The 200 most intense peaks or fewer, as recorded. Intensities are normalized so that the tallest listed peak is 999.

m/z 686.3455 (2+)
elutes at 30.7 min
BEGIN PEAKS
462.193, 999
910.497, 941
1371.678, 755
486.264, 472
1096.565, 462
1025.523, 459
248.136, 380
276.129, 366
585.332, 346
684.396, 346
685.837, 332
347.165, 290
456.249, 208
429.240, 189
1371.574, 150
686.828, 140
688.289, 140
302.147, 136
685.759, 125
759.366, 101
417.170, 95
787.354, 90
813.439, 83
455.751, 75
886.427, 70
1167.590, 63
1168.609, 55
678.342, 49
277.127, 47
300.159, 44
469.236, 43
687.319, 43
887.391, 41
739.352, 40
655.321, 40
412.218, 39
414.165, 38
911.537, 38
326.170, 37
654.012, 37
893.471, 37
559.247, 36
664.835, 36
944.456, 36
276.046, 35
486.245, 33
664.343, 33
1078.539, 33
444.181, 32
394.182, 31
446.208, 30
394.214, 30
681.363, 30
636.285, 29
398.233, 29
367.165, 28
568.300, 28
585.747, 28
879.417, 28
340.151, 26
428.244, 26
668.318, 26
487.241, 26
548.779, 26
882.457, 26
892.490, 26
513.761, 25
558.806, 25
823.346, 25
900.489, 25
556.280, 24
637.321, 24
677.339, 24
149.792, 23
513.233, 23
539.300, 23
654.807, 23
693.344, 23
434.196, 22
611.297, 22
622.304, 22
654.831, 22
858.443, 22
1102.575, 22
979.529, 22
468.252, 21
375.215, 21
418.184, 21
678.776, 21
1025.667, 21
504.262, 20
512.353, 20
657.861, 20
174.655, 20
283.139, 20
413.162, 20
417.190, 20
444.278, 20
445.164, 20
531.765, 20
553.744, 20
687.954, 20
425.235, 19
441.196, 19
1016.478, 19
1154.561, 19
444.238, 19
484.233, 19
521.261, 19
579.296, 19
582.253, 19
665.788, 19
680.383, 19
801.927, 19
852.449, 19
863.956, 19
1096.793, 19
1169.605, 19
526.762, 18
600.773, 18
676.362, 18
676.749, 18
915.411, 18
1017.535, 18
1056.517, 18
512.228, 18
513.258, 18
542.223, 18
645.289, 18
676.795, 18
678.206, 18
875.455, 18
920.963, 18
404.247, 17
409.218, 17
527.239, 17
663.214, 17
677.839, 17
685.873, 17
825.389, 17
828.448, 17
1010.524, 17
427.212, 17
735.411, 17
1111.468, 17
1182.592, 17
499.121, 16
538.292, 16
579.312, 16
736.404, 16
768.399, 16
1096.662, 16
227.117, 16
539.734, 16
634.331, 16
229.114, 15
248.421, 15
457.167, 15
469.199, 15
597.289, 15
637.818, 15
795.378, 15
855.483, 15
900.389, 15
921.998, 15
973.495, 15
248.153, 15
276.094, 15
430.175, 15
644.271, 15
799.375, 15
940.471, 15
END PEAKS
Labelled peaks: 429.240 y4+ | 486.264 y5+ +G | 585.332 y6+ +V | 684.396 y7+ +V | 813.439 y8+ +E | 910.497 y9+ +P | 455.751 y9++ | 1025.523 y10+ +D | 513.258 y10++ | 1096.565 y11+ +A | 548.779 y11++ | 1167.590 y12+ +A | 276.129 b2+ +(cam)-FA | 347.165 b3+ +A | 462.193 b4+ +D | 559.247 b5+ +P | 688.289 b6+ +E | 787.354 b7+ +V | 886.427 b8+ +V | 412.218 y4-NH3+ | 469.236 y5-NH3+ | 568.300 y6-NH3+ | 892.490 y9-H2O+ | 893.471 y9-NH3+ | 504.262 y10-H2O++ | 1078.539 y11-H2O+ | 444.181 b4-H2O+ | 248.136 a2+ | 759.366 a7+ | 677.339 precursor-H2O++ | 1371.678 precursor+ | 283.139 internal-PNA | 326.170 internal-PEV | 413.162 internal-ADPE | 425.235 internal-PEVV | 441.196 internal-DPEV | 579.312 internal-PEVVGP | 677.839 precursor-H2O++ isotope
Rank 1: (cam)-FAADPEVVGPNAK, strong
Modifications: carbamidomethylation on the N-terminus
Backbone bonds with an ion: 9 of 12
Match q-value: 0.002
Measured neutral mass: 1370.676 Da

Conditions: Proteolytic enzyme: trypsin.